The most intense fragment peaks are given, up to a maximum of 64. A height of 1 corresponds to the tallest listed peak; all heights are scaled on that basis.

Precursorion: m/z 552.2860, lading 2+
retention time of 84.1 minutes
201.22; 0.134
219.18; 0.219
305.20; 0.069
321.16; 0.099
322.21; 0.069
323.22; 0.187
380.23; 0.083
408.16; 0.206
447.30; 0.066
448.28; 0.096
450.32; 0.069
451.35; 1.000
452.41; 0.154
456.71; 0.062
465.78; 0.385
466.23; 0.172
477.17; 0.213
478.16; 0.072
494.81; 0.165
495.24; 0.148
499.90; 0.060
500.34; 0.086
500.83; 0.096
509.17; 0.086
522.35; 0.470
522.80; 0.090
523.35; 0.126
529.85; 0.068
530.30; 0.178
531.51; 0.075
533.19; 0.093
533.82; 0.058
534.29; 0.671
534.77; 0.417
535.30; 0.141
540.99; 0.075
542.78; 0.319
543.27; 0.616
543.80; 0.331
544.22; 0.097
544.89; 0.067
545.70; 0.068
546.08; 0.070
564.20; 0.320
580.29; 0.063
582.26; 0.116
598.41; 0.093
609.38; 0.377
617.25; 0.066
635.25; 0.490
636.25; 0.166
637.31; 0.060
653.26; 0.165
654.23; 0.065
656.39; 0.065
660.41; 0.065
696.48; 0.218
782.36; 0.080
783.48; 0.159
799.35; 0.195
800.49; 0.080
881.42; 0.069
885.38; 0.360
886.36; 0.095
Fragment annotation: y1 +K[+304.2054] (451.35), y2 +A (522.35), y3 +S (609.38), y4 +S (696.48), y5 +S (783.48), y6 2+ +F (465.78), b2 +[+42.0106]-MF (321.16), b3 +S (408.16), b4 +S (495.24), b5 +S (582.26), b6 +A (653.26), b4-H2O (477.17), b5-H2O (564.20), b6-H2O (635.25), a3 (380.23), precursor-H2O 2+ (543.27), y1 13C (452.41), b6-H2O 13C (636.25), b6 13C (654.23)
Likeliest peptide: [+42.0106]-MFSSSAK[+304.2054] (secure)
Calculated mass: 1102.5636 Da; Error: -5.5 ppm; Bond coverage: 6 of 6; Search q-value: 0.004; Protein match: Small ribosomal subunit protein eS7 (Rps7, P62083); Position in protein: 1-7; Taxon: Rattus norvegicus; Precursor neutral mass: 1102.557 Da

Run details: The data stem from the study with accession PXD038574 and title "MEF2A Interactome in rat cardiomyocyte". Organism: Rattus norvegicus. Affinity purification of Flag-tagged MEF2A from primary neonatal rat cardiomyocytes was used to define the MEF2A interactome. Experimental condition: strain: Sprague Dawley; material: primary neonatal cardiomyocytes; treatment: anti-Flag immunoprecipitation; medium: DMEM/F12 with 10% fetal bovine serum; mixed conditions: 3 Flag-MEF2A transfected and 3 non-transfected control IPs. Proteins were subjected to digestion with trypsin. Instrument = Orbitrap Fusion; fragmentation = CID. The fragment scans are low resolution (about ±0.5 m/z).